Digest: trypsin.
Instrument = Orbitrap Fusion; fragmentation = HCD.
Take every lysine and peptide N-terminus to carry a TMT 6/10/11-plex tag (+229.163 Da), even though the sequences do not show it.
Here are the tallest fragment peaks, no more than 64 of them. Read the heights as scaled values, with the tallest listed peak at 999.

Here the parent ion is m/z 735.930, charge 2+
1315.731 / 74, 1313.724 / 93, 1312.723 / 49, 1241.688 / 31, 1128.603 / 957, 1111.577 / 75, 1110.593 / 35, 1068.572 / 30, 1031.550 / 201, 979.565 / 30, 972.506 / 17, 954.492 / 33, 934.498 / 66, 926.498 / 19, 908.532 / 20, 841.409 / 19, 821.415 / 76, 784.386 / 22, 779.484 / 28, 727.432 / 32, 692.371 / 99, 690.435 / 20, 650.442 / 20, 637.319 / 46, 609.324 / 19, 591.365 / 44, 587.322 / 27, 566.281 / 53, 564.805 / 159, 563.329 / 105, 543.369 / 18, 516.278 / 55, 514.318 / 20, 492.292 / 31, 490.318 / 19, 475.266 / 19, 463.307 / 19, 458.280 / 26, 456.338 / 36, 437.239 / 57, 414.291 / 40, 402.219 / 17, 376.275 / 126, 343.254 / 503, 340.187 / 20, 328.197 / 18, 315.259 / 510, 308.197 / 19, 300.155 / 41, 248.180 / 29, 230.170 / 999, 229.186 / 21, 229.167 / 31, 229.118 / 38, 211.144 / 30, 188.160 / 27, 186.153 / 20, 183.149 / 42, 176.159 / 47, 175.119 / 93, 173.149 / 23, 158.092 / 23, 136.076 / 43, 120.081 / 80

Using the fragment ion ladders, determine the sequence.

Precursor record: m/z 735.930 | charge 2+ | neutral mass 1469.845 Da.

Start at 19.018 (water plus a proton) and follow the y series from the C-terminus:
y1 175.119: +156.101 = R
y 492.292: +317.173 = a gap, not read here
y 563.329: +71.037 = A
y 692.371: +129.042 = E
y 821.415: +129.044 = E
y 934.498: +113.083 = L/I
y 1031.550: +97.052 = P
y 1128.603: +97.053 = P
MH+ minus the last y ion: 342.25 = L/I with the terminal +229.16

b-ion series, N-terminus onward, starting at 1.007 (a proton):
b1 343.254: +342.247 = L/I with the terminal +229.16
b 650.442: +307.188 = a gap, not read here
b 779.484: +129.042 = E
b 908.532: +129.048 = E
b 979.565: +71.033 = A

These steps get as far as LPPLEEA<gap 317.173>R, leaving the gaps open. I and L are not distinguished.

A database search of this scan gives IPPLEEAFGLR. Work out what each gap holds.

317.173: FGL, 317.174 by calculation
Total: 1469.845 Da calculated, 1469.845 Da from the precursor.

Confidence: 99%
Fragment ions: 230.170 tag ion | 1128.603 y10 | 315.259 a1 | 343.254 b1 | 1031.550 y9 | 564.805 y10++ | 563.329 y5 | 692.371 y6 | 175.119 y1 | 120.081 immonium F | 821.415 y7 | 1111.577 y10-NH3 | 934.498 y8 | 437.239 int. PPLE | 516.278 y9++ | 566.281 int. PPLEE | 637.319 int. PPLEEA | 183.149 int. PL-CO | 1110.593 y10-H2O | 492.292 y4 | 979.565 b7 | 211.144 int. PL | 779.484 b5 | 158.092 y1-NH3 | 650.442 b4 | 908.532 b6 | 340.187 int. PLE | 308.197 int. PPL | 475.266 y4-NH3 | 328.197 y3-NH3